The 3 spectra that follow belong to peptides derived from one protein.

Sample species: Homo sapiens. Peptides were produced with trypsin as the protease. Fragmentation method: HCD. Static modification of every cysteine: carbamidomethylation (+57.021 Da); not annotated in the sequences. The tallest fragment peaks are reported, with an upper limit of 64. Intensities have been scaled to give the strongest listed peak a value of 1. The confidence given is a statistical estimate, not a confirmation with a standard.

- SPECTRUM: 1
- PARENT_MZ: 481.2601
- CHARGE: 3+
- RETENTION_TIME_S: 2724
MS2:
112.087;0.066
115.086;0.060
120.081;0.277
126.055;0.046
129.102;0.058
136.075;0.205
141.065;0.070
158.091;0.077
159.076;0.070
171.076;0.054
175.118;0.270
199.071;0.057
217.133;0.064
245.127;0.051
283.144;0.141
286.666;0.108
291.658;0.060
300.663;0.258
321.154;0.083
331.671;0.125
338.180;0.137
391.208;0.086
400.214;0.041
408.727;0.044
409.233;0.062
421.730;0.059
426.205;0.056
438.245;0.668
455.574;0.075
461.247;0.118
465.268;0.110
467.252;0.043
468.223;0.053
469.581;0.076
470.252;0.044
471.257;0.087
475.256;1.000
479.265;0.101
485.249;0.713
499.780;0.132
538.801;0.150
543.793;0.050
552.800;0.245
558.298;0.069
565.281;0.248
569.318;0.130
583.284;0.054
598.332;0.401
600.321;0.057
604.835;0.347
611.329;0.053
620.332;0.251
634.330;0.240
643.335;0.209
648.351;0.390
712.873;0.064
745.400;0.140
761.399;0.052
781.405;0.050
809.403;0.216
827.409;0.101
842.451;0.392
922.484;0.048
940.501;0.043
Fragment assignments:
immonium R-NH3	112.09
immonium F	120.08
immonium Y	136.08
SA-H2O internal	141.07
y1-NH3	158.09
SA internal	159.08
y1	175.12
b2-H2O	199.07
PF-CO internal	217.13
PF internal	245.13
b5-H2O++	291.66
b5++	300.66
y2-NH3	321.15
y2	338.18
y9+++	409.23
y6++	421.73
b4-H2O	426.21
y10+++	438.25
y3-NH3	468.22
precursor-H2O+++	475.26
b8++	479.27
y3	485.25
y7++	499.78
b9-H2O++	543.79
b9++	552.80
y8-NH3++	569.32
y4	598.33
b5	600.32
y9-NH3++	604.84
b10++	634.33
y10-NH3++	648.35
y5	745.40
b7-NH3	827.41
y6	842.45
b8-NH3	940.50
Suggested sequence: ESARRPFIFYR
Posterior probability: 0.99

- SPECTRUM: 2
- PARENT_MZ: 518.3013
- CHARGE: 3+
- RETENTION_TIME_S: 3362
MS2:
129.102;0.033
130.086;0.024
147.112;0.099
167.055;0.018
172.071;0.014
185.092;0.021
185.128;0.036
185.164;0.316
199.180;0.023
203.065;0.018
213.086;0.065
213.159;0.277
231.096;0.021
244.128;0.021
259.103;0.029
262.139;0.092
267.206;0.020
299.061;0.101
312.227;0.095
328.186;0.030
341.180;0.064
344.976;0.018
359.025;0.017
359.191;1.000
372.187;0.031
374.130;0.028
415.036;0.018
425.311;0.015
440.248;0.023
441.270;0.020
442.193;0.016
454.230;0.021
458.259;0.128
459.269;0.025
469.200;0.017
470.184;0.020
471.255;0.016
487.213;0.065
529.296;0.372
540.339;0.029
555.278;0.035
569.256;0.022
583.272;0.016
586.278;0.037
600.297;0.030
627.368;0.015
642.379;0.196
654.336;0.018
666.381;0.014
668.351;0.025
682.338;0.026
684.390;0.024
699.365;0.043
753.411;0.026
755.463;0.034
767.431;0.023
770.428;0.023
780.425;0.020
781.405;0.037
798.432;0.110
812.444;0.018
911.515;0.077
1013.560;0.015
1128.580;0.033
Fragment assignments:
y1-H2O	129.10
y1-NH3	130.09
y1	147.11
GN internal	172.07
PD-CO internal	185.09
IA internal	185.13
a2	185.16
DS internal	203.07
PD internal	213.09
b2	213.16
y2-H2O	244.13
SGN internal	259.10
y2	262.14
b3	312.23
VLD internal	328.19
y3-H2O	341.18
y3	359.19
SGNL internal	372.19
DSGN internal	374.13
b4	425.31
y4-H2O	440.25
LVLD internal	441.27
y4	458.26
y5	529.30
b5	540.34
b6	627.37
y6	642.38
b7-H2O	666.38
b7	684.39
y7	755.46
b8-H2O	780.43
b8-NH3	781.41
b8	798.43
b9	911.52
y10	1013.56
y11	1128.58
Suggested sequence: VLVLDSGNLIAVPDK
Posterior probability: 0.99

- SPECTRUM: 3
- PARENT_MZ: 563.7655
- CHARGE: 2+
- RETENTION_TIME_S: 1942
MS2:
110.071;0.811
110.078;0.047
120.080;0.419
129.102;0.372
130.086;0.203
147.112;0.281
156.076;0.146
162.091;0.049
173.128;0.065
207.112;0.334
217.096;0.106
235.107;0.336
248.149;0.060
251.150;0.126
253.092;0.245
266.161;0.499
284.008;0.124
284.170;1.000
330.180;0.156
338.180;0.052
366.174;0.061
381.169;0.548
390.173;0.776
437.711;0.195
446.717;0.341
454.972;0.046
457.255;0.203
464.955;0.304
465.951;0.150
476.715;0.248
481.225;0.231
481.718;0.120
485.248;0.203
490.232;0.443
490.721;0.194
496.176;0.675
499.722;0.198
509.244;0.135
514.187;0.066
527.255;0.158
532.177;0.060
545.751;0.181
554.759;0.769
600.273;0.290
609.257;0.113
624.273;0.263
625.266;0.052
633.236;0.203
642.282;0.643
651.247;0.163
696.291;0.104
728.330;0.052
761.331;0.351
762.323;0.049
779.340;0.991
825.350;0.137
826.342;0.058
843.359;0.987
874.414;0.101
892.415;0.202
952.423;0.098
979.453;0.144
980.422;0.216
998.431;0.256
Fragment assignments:
immonium H	110.07
immonium F	120.08
y1-H2O	129.10
y1-NH3	130.09
y1	147.11
a2	207.11
b2-H2O	217.10
b2	235.11
IH internal	251.15
HD internal	253.09
y2-H2O	266.16
y2	284.17
b3-H2O	330.18
SIH internal	338.18
IHD internal	366.17
y6-H2O++	381.17
y6++	390.17
y7-H2O++	437.71
y7++	446.72
a4	457.26
y8-H2O++	481.23
b4	485.25
y8++	490.23
HDQD internal	496.18
y4-H2O	509.24
y4	527.26
precursor-H2O++	554.76
b5	600.27
y5-H2O	624.27
y5	642.28
b6	728.33
y6-H2O	761.33
y6	779.34
b7-H2O	825.35
b7-NH3	826.34
b7	843.36
y7-H2O	874.41
y7	892.42
a8	952.42
y8	979.45
b8	980.42
Suggested sequence: FSIHDQDHK
Posterior probability: 0.99

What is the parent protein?
Interleukin-37 (IL37, Q9NZH6).

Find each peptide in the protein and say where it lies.
FSIHDQDHK (60-68), VLVLDSGNLIAVPDK (69-83), ESARRPFIFYR (148-158).

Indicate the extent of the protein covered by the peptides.
Covered: 35 of 218 residues = 16%.